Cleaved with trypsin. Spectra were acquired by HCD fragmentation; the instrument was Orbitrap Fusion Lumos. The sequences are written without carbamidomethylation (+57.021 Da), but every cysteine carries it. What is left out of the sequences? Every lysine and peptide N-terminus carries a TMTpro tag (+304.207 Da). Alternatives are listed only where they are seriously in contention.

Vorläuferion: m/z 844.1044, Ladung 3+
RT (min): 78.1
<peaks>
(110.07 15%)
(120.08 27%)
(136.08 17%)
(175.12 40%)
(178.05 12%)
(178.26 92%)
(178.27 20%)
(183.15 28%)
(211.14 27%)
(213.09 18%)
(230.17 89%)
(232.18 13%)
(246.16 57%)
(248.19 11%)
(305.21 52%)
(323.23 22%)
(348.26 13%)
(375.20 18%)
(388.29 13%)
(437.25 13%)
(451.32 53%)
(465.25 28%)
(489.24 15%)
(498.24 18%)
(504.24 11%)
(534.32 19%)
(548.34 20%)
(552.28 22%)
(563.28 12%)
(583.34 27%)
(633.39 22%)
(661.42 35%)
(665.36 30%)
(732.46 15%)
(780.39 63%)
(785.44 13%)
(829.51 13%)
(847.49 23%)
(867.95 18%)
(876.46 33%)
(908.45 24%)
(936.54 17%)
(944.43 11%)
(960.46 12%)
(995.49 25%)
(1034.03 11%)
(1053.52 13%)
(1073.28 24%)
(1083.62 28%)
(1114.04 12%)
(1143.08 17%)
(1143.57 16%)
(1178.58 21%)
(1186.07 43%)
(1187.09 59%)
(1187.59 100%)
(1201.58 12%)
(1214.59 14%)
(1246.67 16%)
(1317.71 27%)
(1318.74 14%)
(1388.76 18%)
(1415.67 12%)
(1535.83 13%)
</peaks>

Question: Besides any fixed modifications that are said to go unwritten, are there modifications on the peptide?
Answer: The answer is no.

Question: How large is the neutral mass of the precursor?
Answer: M = (m/z − 1.00728) × 3 = 2529.291 Da.

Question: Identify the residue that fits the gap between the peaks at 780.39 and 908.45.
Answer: The spacing of 128.06 matches glutamine (Q), whose residue mass is 128.06.

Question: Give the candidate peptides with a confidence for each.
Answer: CSLDQSFAAYFKEEAR
Confidence: 0.99

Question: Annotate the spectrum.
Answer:
* 175.12 = y1+
* 246.16 = y2+
* 375.20 = y3+
* 504.24 = y4+
* 936.54 = y5+
* 1083.62 = y6+
* 1246.67 = y7+
* 1317.71 = y8+
* 1388.76 = y9+
* 1535.83 = y10+
* 465.25 = b1+
* 552.28 = b2+
* 665.36 = b3+
* 780.39 = b4+
* 908.45 = b5+
* 995.49 = b6+
* 1143.08 = b14++
* 1178.58 = b15++
* 437.25 = a1+
* 120.08 = Imm-F
* 136.08 = Imm-Y
* 305.21 = intact tag